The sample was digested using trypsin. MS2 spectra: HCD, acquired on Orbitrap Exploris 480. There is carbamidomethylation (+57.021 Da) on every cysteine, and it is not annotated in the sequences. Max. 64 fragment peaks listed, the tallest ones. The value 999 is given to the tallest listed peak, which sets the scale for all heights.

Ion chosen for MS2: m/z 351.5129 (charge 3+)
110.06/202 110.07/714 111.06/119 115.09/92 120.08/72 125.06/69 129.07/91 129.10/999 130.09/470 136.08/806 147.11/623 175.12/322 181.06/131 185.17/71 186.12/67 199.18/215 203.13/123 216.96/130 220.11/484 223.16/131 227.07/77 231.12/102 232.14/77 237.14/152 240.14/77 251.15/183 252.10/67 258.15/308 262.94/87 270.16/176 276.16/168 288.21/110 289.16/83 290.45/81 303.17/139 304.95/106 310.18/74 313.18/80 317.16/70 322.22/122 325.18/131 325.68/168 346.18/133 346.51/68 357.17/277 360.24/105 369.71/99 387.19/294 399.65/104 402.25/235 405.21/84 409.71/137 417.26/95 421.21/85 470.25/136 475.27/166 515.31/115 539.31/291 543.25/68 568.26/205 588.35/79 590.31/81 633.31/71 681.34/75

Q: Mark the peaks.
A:
y1: 175.12
y2: 288.21
y3: 402.25
y4: 539.31
y4^2: 270.16
y6^2: 369.71
y5-17^2: 325.68
b2-17: 227.07
H immonium: 110.07

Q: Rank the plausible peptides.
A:
1. QDAAQHNLR - 0.98

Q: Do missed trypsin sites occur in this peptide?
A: Missed cleavages: none.